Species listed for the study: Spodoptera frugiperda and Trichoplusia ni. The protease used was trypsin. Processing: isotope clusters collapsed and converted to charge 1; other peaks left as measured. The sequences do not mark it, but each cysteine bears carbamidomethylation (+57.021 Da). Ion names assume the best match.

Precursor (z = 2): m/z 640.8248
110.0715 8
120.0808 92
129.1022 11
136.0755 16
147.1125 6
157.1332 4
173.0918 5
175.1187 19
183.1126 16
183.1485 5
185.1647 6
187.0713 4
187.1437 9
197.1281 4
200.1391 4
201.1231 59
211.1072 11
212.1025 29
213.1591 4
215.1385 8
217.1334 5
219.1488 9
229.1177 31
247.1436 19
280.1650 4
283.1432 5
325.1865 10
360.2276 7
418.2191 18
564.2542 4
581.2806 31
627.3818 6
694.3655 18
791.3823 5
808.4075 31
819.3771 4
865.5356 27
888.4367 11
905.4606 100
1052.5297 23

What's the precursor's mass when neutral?
Multiplying (m/z − 1.00728) by 2 gives a neutral mass of 1279.635 Da.

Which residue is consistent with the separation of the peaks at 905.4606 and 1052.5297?
Delta = 147.0691; match: phenylalanine (F) (residue mass 147.0684).

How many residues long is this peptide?
10 residues in total.

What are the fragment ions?
120.08 (Imm-F), 136.08 (Imm-Y), 175.12 (y1), 201.12 (a2), 211.11 (b2-H2O), 212.10 (int(PN)), 219.15 (int(VF-CO)), 229.12 (b2), 247.14 (int(VF)), 325.19 (int(PNI)), 418.22 (y3), 564.25 (y4-NH3), 581.28 (y4), 694.37 (y5), 791.38 (y6-NH3), 808.41 (y6), 888.44 (y7-NH3), 905.46 (y7), 1052.53 (y8)

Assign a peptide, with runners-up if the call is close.
EVFPNIYGWR (prob. 0.99)

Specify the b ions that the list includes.
b2.

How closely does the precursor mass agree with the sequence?
With a calculated m/z of 640.8248, the error comes to +0.1 ppm.